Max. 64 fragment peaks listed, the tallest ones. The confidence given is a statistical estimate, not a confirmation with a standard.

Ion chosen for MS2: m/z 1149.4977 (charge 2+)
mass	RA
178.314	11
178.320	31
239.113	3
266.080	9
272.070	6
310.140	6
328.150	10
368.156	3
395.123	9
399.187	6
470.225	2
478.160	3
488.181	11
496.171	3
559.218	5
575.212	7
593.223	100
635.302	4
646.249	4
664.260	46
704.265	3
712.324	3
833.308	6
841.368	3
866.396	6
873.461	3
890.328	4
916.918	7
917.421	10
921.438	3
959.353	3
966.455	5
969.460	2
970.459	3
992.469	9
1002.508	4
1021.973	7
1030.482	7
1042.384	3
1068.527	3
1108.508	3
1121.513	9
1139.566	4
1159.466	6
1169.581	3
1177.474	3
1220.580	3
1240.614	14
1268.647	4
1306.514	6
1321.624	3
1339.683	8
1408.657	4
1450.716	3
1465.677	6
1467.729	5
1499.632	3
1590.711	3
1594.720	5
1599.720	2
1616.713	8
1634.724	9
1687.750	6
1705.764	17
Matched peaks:
266.08,y_2
395.12,y_3
496.17,y_4
593.22,y_5
664.26,y_6
992.47,y_9
1121.51,y_10
1220.58,y_11
1321.62,y_12
1408.66,y_13
1465.68,y_14
1594.72,y_15
866.40,y_16++
916.92,y_17++
966.46,y_18++
1030.48,y_19++
704.27,b_6
833.31,b_7
890.33,b_8
1177.47,b_11
1306.51,b_12
1634.72,b_15
1705.76,b_16
478.16,y_4-H2O
575.21,y_5-H2O
646.25,y_6-H2O
1021.97,y_19-NH3++
959.35,b_9-H2O
1159.47,b_11-H2O
1616.71,b_15-H2O
1687.75,b_16-H2O
239.11,int(TH)
310.14,int(PTE-H2O)
328.15,int(PTE)
368.16,int(THE)
399.19,int(APTE)
488.18,int(PTEC[+57.0215])
917.42,y_17++ isotope
Candidate: SC[+47.9847]QVTHEGSTVEKTVAPTEC[+57.0215]S
Confidence: probable, 85%
Could also be: none close
Formula: C90H148N26O40S2
Intensity explained: 73%

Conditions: organism=Homo sapiens. The sample: method: Orbitrap Fusion Lumos, chymotrypsin digest, EThcD. Digestion was done with chymotrypsin. Fragmented using HCD.